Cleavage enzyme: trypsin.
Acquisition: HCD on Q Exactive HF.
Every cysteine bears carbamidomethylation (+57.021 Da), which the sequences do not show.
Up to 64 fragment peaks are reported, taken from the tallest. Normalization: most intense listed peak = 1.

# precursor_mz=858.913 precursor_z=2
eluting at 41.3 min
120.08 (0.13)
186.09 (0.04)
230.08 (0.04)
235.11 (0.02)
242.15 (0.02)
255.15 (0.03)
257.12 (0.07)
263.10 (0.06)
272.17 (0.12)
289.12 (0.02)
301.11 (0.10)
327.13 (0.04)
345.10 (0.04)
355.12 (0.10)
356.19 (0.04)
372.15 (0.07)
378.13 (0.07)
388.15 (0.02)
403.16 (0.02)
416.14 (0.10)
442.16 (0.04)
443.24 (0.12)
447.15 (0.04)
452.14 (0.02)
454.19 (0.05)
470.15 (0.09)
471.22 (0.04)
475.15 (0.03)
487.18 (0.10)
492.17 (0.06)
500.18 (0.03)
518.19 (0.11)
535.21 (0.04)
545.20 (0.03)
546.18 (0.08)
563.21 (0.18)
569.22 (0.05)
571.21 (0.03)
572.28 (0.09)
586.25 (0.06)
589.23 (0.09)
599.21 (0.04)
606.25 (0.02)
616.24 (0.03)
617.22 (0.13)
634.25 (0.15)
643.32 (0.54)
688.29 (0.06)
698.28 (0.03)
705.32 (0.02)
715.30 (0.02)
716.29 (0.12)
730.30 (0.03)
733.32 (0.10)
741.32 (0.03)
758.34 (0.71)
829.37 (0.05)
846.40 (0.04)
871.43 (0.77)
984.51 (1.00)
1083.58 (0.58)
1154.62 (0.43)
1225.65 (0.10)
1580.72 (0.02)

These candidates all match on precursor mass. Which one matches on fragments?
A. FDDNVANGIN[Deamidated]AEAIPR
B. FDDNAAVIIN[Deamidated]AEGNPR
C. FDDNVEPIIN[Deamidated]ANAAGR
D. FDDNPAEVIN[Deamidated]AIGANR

It is B, FDDNAAVIIN[Deamidated]AEGNPR.

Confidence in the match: confident, 99%
Matched peaks: 984.51 (y9) | 871.43 (y8) | 758.34 (y7) | 1083.58 (y10) | 643.32 (y6) | 1154.62 (y11) | 563.21 (b5) | 634.25 (b6) | 617.22 (b6-NH3) | 120.08 (Imm-F) | 443.24 (y4) | 716.29 (b7-NH3) | 272.17 (y2) | 416.14 (internal DDNA) | 733.32 (b7) | 1225.65 (y12) | 301.11 (internal DNA) | 572.28 (y5) | 546.18 (b5-NH3) | 378.13 (b3) | 372.15 (internal DNAA) | 257.12 (internal NAA) | 492.17 (b4) | 263.10 (b2) | 829.37 (b8-NH3) | 846.40 (b8) | 345.10 (internal DDN) | 230.08 (internal DN) | 356.19 (internal NAAV) | 186.09 (internal NA) | 535.21 (a5) | 475.15 (b4-NH3) | 255.15 (y2-NH3) | 741.32 (y7-NH3) | 616.24 (b6-H2O) | 545.20 (b5-H2O) | 235.11 (a2) | 715.30 (b7-H2O) | 606.25 (a6) | 705.32 (a7) | 242.15 (internal AAV)